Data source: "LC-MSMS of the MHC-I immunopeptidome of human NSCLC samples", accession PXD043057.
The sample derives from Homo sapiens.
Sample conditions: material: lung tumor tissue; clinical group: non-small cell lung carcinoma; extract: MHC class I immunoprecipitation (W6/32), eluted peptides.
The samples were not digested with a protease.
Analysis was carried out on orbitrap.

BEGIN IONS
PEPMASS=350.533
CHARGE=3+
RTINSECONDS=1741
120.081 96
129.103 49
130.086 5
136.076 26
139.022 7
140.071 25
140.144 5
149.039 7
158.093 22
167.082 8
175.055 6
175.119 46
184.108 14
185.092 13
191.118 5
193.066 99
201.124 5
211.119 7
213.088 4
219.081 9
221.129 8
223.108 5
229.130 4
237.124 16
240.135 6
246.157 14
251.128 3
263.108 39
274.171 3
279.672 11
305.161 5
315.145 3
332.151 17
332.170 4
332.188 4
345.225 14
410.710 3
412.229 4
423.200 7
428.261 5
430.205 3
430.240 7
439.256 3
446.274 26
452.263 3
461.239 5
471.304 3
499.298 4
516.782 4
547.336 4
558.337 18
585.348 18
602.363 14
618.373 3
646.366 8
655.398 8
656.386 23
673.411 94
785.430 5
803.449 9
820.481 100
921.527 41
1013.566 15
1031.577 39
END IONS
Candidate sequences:
* QTFARTVAR [0.99]
Mods: none; Elemental formula: C45H76N16O13; Calculated monoisotopic mass: 1048.5778 Da; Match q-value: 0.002; Precursor neutral mass: 1048.577 Da
Fragment annotation:
Imm-F: 120.081
y1-NH3: 158.093
y1: 175.119
internal-TV: 201.124
b2-NH3: 213.088
y2-NH3: 229.130
y2: 246.157
y3: 345.225
y4-H2O: 428.261
b4-H2O: 430.205
y4: 446.274
y8-H2O²⁺: 452.263
y5-NH3: 585.348
y6-H2O: 655.398
y6-NH3: 656.386
y6: 673.411
y7-NH3: 803.449
y7: 820.481
y8: 921.527